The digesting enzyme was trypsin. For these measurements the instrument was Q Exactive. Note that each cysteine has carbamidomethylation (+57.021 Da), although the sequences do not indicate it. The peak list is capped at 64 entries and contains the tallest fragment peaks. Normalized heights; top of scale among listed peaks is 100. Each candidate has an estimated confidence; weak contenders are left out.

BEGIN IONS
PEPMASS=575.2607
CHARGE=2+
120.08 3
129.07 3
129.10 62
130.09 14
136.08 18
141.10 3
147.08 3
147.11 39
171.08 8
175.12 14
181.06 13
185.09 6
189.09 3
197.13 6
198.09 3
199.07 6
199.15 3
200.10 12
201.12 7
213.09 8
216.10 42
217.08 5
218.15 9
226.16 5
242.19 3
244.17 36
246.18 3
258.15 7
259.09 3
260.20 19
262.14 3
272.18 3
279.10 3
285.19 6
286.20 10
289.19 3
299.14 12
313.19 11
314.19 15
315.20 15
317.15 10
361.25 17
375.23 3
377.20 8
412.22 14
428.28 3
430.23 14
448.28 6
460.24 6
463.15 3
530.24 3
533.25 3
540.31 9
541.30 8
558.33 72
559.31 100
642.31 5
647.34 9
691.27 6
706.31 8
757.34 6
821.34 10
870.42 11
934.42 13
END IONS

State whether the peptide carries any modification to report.
Yes, oxidation on M6.

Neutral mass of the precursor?
1148.507 Da, which is the difference m/z − 1.00728 multiplied by 2.

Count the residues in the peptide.
Residues: 10.

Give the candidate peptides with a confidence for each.
SQLDAM[Oxidation]EDPK
Conf.: near certain, 99%

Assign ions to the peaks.
129.10 is y1-H2O, 130.09 is y1-NH3, 147.11 is y1, 198.09 is b2-H2O, 199.07 is b2-NH3, 216.10 is b2, 226.16 is y2-H2O, 244.17 is y2, 463.15 is internal-DAM[Oxidation]E, 642.31 is y6-CH4SO, 706.31 is y6, 757.34 is y7-CH4SO, 821.34 is y7, 870.42 is y8-CH4SO, 934.42 is y8

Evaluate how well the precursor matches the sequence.
Calculated m/z: 575.2583; error: +4.3 ppm.